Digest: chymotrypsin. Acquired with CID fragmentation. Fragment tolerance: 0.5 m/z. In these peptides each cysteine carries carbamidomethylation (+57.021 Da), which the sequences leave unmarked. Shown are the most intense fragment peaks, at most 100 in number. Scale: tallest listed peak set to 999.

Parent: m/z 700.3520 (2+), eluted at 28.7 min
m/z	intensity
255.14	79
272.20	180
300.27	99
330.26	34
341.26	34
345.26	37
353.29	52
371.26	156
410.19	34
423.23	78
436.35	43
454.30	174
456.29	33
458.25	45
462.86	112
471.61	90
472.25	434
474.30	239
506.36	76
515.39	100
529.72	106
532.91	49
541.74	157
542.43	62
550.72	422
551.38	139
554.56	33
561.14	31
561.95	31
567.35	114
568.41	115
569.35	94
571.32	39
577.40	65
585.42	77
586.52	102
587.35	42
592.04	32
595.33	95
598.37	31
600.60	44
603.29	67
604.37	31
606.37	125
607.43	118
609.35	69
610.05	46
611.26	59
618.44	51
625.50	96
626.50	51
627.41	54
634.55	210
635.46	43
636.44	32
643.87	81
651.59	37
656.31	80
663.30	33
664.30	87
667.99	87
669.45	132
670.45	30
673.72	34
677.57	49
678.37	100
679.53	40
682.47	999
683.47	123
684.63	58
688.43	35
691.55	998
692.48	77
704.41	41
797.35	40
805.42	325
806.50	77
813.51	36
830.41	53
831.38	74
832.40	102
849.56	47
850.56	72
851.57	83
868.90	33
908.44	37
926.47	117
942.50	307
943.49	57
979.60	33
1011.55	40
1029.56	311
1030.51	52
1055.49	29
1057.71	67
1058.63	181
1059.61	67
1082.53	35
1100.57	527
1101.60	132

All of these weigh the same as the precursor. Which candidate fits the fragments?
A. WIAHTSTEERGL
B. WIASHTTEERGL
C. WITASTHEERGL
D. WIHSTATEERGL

Answer: B
Match counts for b and y ions: 17 for A, 21 for B, 13 for C and 14 for D.

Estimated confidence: 99%
Fragment ions: y3 = 345.26 | y4 = 474.30 | y5 = 603.29 | y6 = 704.41 | y7 = 805.42 | y8 = 942.50 | y9 = 1029.56 | y9^2 = 515.39 | y10 = 1100.57 | y10^2 = 550.72 | b2 = 300.27 | b3 = 371.26 | b4 = 458.25 | b5 = 595.33 | b7 = 797.35 | b8 = 926.47 | b9 = 1055.49 | b10^2 = 606.37 | y4-H2O = 456.29 | y5-H2O = 585.42 | y9-H2O = 1011.55 | y10-H2O = 1082.53 | b3-H2O = 353.29 | b5-H2O = 577.40 | b6-H2O = 678.37 | b8-H2O = 908.44 | a2 = 272.20 | a5 = 567.35 | parent-H2O^2 = 691.55 | y5 isotope = 604.37 | b6-H2O isotope = 679.53 | y7 isotope = 806.50 | y8 isotope = 943.49 | y9 isotope = 1030.51 | y10 isotope = 1101.60